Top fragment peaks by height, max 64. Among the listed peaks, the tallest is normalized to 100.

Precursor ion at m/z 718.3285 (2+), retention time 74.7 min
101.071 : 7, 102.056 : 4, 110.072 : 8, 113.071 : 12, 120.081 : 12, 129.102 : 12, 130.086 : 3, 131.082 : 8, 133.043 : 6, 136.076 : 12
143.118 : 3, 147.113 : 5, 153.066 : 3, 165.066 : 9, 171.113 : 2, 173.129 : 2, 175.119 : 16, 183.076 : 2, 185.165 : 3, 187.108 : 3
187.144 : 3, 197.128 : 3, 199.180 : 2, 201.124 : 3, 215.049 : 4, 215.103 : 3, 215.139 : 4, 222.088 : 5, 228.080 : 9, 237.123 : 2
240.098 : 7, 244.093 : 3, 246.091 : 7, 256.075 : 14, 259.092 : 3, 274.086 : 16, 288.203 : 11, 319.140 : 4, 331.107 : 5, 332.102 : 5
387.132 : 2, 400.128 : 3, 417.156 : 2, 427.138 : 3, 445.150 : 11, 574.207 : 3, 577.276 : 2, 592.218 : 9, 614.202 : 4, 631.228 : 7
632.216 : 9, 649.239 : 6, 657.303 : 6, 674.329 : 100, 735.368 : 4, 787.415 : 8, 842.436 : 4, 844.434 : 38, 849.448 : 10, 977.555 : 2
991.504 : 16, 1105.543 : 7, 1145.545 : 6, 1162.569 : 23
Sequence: [+42.0106]-AC[+57.0215]GNFGIPC[+57.0215]ELR 0.80
Neutral mass: 1434.642 Da
Interpreted peaks: immonium E = 102.056 | immonium F = 120.081 | immonium C(cam) = 133.043 | GI-CO internal = 143.118 | GI internal = 171.113 | y1 = 175.119 | a2 = 246.091 | b2-H2O = 256.075 | b2 = 274.086 | y2 = 288.203 | GNF internal = 319.140 | b3 = 331.107 | C[+57.0215]GN internal = 332.102 | PC[+57.0215]E internal = 387.132 | a4 = 417.156 | b4-H2O = 427.138 | b4 = 445.150 | b5-H2O = 574.207 | y4 = 577.276 | b5 = 592.218 | b6-H2O = 631.228 | b6-NH3 = 632.216 | b6 = 649.239 | y5-NH3 = 657.303 | y5 = 674.329 | y6 = 787.415 | y7 = 844.434 | y8 = 991.504 | y9 = 1105.543 | y10-NH3 = 1145.545 | y10 = 1162.569

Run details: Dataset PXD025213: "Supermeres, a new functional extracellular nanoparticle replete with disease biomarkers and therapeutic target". The sample comes from Homo sapiens. Enzyme: trypsin. Fragmentation was carried out by HCD, with Q Exactive Plus as the instrument.